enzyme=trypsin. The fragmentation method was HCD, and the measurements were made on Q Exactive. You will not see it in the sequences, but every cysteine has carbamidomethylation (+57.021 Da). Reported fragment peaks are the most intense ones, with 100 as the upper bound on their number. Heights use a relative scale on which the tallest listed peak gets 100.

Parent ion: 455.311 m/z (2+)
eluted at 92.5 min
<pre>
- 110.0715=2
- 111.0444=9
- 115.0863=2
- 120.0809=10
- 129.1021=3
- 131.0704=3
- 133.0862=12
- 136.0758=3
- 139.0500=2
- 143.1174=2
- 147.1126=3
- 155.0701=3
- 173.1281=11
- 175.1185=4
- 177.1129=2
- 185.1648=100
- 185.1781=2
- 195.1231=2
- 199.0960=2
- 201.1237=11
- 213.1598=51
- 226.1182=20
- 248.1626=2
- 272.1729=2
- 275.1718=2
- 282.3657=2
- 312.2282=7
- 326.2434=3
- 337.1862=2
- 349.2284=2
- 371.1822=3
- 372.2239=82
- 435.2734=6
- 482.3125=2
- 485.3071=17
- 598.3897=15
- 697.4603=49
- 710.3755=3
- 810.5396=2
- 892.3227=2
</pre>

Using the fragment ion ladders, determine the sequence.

Precursor record: m/z 455.311 | charge 2+ | neutral mass 908.607 Da.

y series, reading in from the C-terminus, initial value water plus a proton (19.018):
y1 147.1126: +128.0948 = K
y2 275.1718: +128.0592 = Q
y3 372.2239: +97.0521 = P
y4 485.3071: +113.0832 = L/I
y5 598.3897: +113.0826 = L/I
y6 697.4603: +99.0706 = V
y7 810.5396: +113.0793 = L/I
Between the last y ion and the whole peptide (MH+): 99.08 = V

b series (read from the N-terminus; start 1.007, a proton):
b2 213.1598: +212.1525 = perhaps L/I + V (order unknown)
b3 312.2282: +99.0684 = V

The matching sequence is VIVLLPQK, which has a calculated mass of 908.606 Da. The masses do not tell L from I, so that choice is not read from the ladders.

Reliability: high
Peak assignments: y1-H2O = 129.1021, y1 = 147.1126, a2 = 185.1648, b2 = 213.1598, internal-PQ = 226.1182, y2 = 275.1718, b3 = 312.2282, internal-IVL = 326.2434, y3 = 372.2239, y4 = 485.3071, y5 = 598.3897, y6 = 697.4603, y7 = 810.5396